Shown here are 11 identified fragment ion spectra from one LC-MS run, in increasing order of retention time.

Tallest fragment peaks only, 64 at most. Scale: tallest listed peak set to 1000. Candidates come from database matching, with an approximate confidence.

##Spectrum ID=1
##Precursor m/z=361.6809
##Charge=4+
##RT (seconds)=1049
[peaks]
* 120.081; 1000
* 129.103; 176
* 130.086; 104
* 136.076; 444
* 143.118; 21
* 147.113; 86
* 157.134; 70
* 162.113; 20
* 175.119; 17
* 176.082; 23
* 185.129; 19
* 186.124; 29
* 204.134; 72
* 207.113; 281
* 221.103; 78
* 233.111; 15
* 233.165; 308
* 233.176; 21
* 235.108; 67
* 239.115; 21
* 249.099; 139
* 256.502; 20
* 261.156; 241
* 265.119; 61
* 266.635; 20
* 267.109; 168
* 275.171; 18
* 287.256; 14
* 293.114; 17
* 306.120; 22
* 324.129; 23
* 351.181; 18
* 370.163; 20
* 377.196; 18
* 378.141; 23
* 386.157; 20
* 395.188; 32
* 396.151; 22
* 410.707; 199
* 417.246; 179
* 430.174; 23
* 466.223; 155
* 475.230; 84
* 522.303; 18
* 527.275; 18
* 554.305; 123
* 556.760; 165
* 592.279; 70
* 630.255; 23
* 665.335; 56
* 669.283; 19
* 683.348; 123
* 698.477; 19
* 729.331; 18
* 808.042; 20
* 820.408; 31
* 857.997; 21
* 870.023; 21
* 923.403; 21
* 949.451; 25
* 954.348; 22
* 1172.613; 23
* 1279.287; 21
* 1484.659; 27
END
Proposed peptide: FIAYEHEHGVGGK
Reliability: 99%
Could also be: none in contention
Mods: none | Chemical formula: C66H94N18O19 | Matched intensity: 83% | Organism: Candidatus Thiodictyon
Peak labels: 147.113 y1 | 204.134 y2 | 417.246 y5 | 554.305 y6 | 683.348 y7 | 820.408 y8 | 410.707 y8^2 | 949.451 y9 | 475.230 y9^2 | 556.760 y10^2 | 592.279 b10^2 | 395.188 b10^3 | 129.103 y1-H2O | 130.086 y1-NH3 | 186.124 y2-H2O | 665.335 y7-H2O | 466.223 y9-H2O^2 | 233.165 a2 | 157.134 int(IA-CO) | 185.129 int(IA) | 207.113 int(AY-CO) | 235.108 int(AY) | 239.115 int(EH-CO) | 249.099 int(EH-H2O) | 265.119 int(YE-CO) | 267.109 int(EH) | 293.114 int(YE) | 306.120 int(EHG-H2O) | 324.129 int(EHG) | 378.141 int(EHE-H2O) | 396.151 int(EHE) | 430.174 int(YEH) | 120.081 immonium F | 136.076 immonium Y

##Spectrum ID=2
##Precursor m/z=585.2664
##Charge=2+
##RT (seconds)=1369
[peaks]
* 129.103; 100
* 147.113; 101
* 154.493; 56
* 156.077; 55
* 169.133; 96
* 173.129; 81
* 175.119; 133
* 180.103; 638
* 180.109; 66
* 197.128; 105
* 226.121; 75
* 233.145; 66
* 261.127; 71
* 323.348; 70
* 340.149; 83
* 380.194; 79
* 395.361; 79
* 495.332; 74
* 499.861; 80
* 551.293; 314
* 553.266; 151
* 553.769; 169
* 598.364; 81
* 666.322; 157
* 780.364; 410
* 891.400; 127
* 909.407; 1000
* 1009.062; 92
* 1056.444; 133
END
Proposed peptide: IM(+15.99)ENDTFQR
Reliability: 99%
Could also be: none in contention
Mods: oxidation on M2 | Chemical formula: C48H76N14O18S | Matched intensity: 58% | Organism: Candidatus Thiodictyon
Peak labels: 175.119 y1 | 551.293 y4 | 666.322 y5 | 780.364 y6 | 909.407 y7 | 1056.444 y8 | 261.127 b2 | 891.400 y7-H2O | 197.128 b2-CH4SO | 553.266 p-CH4SO^2 | 553.769 p-CH4SO^2 M+1

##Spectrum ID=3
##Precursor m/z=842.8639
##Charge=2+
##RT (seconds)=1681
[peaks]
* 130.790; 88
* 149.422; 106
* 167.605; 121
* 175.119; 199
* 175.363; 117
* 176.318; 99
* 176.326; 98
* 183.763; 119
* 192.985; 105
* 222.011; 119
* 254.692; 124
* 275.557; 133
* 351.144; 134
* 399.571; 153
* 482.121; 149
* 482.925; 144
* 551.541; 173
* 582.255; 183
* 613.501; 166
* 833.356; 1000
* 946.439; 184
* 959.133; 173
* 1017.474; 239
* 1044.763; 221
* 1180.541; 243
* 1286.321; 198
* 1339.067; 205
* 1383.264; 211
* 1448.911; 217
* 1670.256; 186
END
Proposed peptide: GTSDGSYAIHNYEDR
Reliability: 90%
Could also be: none in contention
Mods: none | Chemical formula: C70H101N21O28 | Matched intensity: 37% | Organism: Candidatus Thiodictyon
Peak labels: 175.119 y1 | 582.255 y4 | 833.356 y6 | 946.439 y7 | 1017.474 y8 | 1180.541 y9

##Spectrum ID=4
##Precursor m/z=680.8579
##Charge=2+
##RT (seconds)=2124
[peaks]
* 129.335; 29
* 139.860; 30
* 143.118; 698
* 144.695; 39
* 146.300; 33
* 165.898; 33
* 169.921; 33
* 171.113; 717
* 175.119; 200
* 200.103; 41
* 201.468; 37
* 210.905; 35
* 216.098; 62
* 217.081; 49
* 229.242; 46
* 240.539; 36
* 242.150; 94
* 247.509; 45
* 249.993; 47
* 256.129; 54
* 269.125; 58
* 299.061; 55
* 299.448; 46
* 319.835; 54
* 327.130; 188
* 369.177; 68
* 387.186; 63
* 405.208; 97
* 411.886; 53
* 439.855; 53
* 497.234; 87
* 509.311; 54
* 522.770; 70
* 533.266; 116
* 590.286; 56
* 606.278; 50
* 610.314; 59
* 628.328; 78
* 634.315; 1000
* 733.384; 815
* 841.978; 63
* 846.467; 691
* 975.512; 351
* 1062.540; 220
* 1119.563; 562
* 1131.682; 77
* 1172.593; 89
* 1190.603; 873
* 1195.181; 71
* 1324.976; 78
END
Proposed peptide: AVAGSELVTQTER
Reliability: 99%
Could also be: none in contention
Mods: none | Chemical formula: C56H97N17O22 | Matched intensity: 82% | Organism: Candidatus Thiodictyon
Peak labels: 175.119 y1 | 405.208 y3 | 533.266 y4 | 634.315 y5 | 733.384 y6 | 846.467 y7 | 975.512 y8 | 1062.540 y9 | 1119.563 y10 | 1190.603 y11 | 171.113 b2 | 242.150 b3 | 628.328 b7 | 522.770 y9-H2O^2 | 1172.593 y11-H2O | 497.234 b6-H2O | 610.314 b7-H2O | 143.118 a2 | 216.098 int(AGS) | 217.081 int(SE) | 387.186 int(GSEL)

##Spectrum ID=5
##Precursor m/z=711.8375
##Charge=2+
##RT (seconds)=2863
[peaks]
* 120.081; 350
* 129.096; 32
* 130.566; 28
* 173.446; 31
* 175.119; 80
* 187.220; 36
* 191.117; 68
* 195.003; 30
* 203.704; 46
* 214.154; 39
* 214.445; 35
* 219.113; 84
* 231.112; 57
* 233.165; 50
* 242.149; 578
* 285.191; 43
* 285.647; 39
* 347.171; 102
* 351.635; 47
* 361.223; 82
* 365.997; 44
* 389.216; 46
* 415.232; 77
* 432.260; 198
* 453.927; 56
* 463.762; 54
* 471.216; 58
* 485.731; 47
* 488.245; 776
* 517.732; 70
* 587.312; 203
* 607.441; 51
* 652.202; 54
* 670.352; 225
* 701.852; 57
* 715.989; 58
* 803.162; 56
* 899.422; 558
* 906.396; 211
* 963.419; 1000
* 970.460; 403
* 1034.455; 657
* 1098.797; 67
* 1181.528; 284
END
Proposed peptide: AGIFAGGDM(+15.99)VPSER
Reliability: 99%
Could also be: none in contention
Mods: oxidation on M9 | Chemical formula: C60H95N17O21S | Matched intensity: 81% | Organism: Candidatus Thiodictyon
Peak labels: 175.119 y1 | 488.245 y4 | 587.312 y5 | 906.396 y8 | 963.419 y9 | 1034.455 y10 | 517.732 y10^2 | 1181.528 y11 | 242.149 b3 | 389.216 b4 | 471.216 y4-NH3 | 670.352 y6-CH4SO | 899.422 y9-CH4SO | 970.460 y10-CH4SO | 485.731 y10-CH4SO^2 | 214.154 a3 | 361.223 a4 | 191.117 int(FA-CO) | 219.113 int(FA) | 120.081 immonium F

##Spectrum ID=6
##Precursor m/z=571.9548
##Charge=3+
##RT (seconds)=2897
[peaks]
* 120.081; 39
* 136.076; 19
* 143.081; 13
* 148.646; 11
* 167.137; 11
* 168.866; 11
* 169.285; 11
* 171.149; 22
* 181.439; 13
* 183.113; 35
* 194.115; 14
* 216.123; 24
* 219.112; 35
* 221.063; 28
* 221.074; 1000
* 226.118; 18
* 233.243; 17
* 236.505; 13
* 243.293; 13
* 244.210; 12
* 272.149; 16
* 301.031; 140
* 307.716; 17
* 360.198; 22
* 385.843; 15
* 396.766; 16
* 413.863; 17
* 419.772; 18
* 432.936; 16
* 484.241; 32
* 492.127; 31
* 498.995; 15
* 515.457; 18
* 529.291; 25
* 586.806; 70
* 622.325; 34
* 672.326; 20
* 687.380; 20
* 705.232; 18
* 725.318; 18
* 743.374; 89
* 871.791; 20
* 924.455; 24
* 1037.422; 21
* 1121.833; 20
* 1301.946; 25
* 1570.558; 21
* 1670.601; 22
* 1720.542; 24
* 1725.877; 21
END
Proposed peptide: EVNQADVDRVLDNAR
Reliability: 90%
Could also be: none in contention
Mods: none | Chemical formula: C69H116N24O27 | Matched intensity: 12% | Organism: Candidatus Thiodictyon
Peak labels: 360.198 y3 | 687.380 y6 | 529.291 y9^2 | 586.806 y10^2 | 622.325 y11^2 | 743.374 y13^2

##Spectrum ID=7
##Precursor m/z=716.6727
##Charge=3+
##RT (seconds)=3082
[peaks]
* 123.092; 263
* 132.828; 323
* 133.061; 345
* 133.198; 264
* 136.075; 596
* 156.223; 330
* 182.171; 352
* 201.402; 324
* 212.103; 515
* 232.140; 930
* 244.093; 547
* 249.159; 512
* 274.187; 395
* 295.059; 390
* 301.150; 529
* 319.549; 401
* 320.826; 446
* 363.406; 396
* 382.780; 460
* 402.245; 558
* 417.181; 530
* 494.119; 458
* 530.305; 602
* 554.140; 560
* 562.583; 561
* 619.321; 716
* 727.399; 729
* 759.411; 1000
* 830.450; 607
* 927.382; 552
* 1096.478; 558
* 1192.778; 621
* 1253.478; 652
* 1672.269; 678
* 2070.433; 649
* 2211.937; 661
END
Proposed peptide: GGPLSESAQSAM(+15.99)DAATQQGLGR
Reliability: 90%
Could also be: none in contention
Mods: oxidation on M12 | Chemical formula: C85H142N28O35S | Matched intensity: 25% | Organism: Candidatus Thiodictyon
Peak labels: 232.140 y2 | 402.245 y4 | 530.305 y5 | 759.411 y7 | 830.450 y8 | 212.103 b3 | 301.150 int(ATQ)

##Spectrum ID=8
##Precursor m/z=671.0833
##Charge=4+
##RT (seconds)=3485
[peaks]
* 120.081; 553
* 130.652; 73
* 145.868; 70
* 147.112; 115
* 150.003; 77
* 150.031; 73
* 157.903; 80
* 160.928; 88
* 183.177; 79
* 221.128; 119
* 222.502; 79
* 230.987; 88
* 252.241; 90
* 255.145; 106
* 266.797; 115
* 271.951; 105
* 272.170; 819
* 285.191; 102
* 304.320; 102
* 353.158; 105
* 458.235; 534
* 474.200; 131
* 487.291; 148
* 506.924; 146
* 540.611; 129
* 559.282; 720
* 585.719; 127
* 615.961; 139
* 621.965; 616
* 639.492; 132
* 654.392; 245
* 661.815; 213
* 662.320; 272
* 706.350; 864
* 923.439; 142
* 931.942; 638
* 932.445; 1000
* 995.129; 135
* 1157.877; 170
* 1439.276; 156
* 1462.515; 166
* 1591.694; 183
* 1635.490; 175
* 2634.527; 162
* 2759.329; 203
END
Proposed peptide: RVAIVDFDVHHGNGTEDIFTGEPR
Reliability: 90%
Could also be: none in contention
Mods: none | Chemical formula: C117H177N35O38 | Matched intensity: 52% | Organism: Candidatus Thiodictyon
Peak labels: 272.170 y2 | 458.235 y4 | 559.282 y5 | 706.350 y6 | 654.392 b6 | 931.942 b17^2 | 255.145 y2-NH3 | 120.081 b2-NH3^2 | 932.445 b17^2 M+1

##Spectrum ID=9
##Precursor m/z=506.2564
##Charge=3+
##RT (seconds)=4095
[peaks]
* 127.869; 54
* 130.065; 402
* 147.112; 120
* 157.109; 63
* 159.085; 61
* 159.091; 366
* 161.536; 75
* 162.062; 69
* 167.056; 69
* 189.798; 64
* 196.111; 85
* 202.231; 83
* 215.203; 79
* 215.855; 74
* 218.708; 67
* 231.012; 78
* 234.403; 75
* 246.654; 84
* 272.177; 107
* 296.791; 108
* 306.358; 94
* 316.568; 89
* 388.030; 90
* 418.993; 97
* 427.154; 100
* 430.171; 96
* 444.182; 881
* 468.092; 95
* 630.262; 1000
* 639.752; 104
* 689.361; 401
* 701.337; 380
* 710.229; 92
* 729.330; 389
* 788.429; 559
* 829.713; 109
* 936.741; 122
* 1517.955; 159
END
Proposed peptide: RDGDWVVNEWIK
Reliability: 90%
Could also be: none in contention
Mods: none | Chemical formula: C69H101N19O20 | Matched intensity: 61% | Organism: Candidatus Thiodictyon
Peak labels: 147.112 y1 | 689.361 y5 | 788.429 y6 | 444.182 b4 | 630.262 b5 | 729.330 b6 | 427.154 b4-NH3 | 701.337 a6 | 430.171 int(NEW) | 159.091 immonium W

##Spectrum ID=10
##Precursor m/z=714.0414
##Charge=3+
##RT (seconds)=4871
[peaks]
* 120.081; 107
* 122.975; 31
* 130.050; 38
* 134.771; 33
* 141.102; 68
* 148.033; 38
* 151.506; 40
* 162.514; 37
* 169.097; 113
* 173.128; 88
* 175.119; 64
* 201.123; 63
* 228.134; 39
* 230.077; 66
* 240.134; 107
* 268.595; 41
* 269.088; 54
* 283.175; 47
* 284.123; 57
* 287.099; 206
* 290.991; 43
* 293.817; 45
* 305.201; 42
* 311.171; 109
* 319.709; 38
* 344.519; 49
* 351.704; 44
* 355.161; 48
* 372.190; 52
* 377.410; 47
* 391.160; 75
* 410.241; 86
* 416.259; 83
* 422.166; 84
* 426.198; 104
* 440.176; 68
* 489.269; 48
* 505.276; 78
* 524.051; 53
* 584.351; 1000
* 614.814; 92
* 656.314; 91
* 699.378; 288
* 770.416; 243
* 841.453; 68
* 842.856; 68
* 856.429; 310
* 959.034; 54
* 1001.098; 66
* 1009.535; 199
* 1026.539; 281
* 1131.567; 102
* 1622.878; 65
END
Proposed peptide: LGGTLVAEAGFDPAAADPAAAVR
Reliability: 90%
Could also be: none in contention
Mods: none | Chemical formula: C94H150N26O31 | Matched intensity: 57% | Organism: Candidatus Thiodictyon
Peak labels: 175.119 y1 | 416.259 y4 | 584.351 y6 | 699.378 y7 | 770.416 y8 | 841.453 y9 | 1009.535 y11 | 505.276 y11^2 | 228.134 b3 | 1131.567 b12 | 656.314 y14-NH3^2 | 311.171 b4-H2O | 141.102 int(PA-CO) | 169.097 int(PA) | 240.134 int(PAA) | 284.123 int(DPA) | 355.161 int(DPAA) | 391.160 int(AGFD) | 410.241 int(PAAAV) | 426.198 int(PAAAD) | 120.081 immonium F

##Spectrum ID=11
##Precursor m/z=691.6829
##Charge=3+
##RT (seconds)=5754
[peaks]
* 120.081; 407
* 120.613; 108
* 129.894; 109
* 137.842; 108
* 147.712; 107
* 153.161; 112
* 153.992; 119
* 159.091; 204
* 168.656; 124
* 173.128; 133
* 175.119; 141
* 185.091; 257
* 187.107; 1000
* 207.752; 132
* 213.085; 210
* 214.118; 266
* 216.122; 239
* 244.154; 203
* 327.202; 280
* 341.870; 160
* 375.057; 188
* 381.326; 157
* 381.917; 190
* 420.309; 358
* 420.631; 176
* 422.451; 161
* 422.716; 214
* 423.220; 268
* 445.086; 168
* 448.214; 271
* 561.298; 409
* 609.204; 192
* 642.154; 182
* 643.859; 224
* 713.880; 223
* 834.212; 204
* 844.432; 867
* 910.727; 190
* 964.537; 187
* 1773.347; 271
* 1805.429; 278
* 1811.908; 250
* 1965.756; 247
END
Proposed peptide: SPIAELVEAGFDPWIDSAR
Reliability: 90%
Could also be: none in contention
Mods: none | Chemical formula: C94H141N23O30 | Matched intensity: 27% | Organism: Candidatus Thiodictyon
Peak labels: 175.119 y1 | 448.214 y4 | 561.298 y5 | 844.432 y7 | 422.716 y7^2 | 185.091 b2 | 120.081 immonium F | 159.091 immonium W

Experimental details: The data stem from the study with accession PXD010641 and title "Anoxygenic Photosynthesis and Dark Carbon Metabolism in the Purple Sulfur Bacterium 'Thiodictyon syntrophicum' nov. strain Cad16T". organism=Candidatus Thiodictyon syntrophicum str. Cad16. Purple sulfur bacterium str. Cad16T cultures were incubated in dialysis bags in the Lake Cadagno chemocline for three months. Samples were taken during day (light) and night (dark) to compare the proteome by label-free quantitative proteomics. The sample: strain: Cad16T; genome: GCA_002813775.1; material: cells from in situ dialysis bag culture; medium: autotrophic Pfennig's medium II; setting: Lake Cadagno chemocline, in situ. Proteins were proteolysed with trypsin. These are HCD spectra acquired on Q Exactive.